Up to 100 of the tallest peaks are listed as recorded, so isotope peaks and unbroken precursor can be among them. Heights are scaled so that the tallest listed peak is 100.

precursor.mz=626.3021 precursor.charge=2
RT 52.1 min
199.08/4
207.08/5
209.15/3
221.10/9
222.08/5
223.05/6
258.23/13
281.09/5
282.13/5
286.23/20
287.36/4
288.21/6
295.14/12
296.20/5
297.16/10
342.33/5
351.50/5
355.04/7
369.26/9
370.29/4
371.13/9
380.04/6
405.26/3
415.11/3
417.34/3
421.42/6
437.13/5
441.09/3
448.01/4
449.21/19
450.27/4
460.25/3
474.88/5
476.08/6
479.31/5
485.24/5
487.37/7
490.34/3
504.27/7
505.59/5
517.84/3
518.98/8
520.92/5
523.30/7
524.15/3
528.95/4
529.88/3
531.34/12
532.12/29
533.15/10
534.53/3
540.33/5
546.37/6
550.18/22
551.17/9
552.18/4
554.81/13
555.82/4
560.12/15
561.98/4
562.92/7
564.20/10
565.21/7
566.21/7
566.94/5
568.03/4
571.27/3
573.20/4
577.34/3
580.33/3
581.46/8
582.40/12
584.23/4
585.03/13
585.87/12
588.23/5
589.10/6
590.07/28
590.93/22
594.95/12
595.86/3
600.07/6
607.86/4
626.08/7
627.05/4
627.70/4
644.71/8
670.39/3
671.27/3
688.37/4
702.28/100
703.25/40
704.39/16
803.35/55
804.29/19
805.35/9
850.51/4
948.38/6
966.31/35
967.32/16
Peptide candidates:
* DGLYTPGMELR (prob. 99%)
Formula: C54H86N14O18S; Calculated mass: 1250.5965 Da; Error: -5.5 ppm; Share of listed intensity explained: 45%; Measured neutral mass: 1250.590 Da
Peak assignments: {"288.21": "y2", "417.34": "y3", "702.28": "y6", "803.35": "y7", "966.31": "y8", "286.23": "b3", "449.21": "b4", "550.18": "b5", "588.23": "y5-NH3", "948.38": "y8-H2O", "532.12": "b5-H2O", "258.23": "a3", "531.34": "y9-H2O²⁺ or y4-NH3", "450.27": "b4 M+1", "533.15": "b5-H2O M+1", "551.17": "b5 M+1", "703.25": "y6 M+1", "804.29": "y7 M+1", "967.32": "y8 M+1"}

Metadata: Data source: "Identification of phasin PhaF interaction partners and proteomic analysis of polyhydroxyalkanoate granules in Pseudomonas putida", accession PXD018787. The sample was prepared from Pseudomonas putida KT2440. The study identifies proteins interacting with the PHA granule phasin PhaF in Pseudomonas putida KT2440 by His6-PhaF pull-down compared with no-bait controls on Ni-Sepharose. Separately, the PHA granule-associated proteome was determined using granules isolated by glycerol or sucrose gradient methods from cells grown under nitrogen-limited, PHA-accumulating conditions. Experimental condition: strain: KT2440; material: PHA granules; medium: M63 nitrogen-limited minimal medium with 15 mM sodium octanoate; time: 24 hours; extract: glycerol gradient granule isolation. The protease used was trypsin. Instrument: LTQ Orbitrap Velos (fragmentation by CID). Fragment tolerance: 0.5 m/z.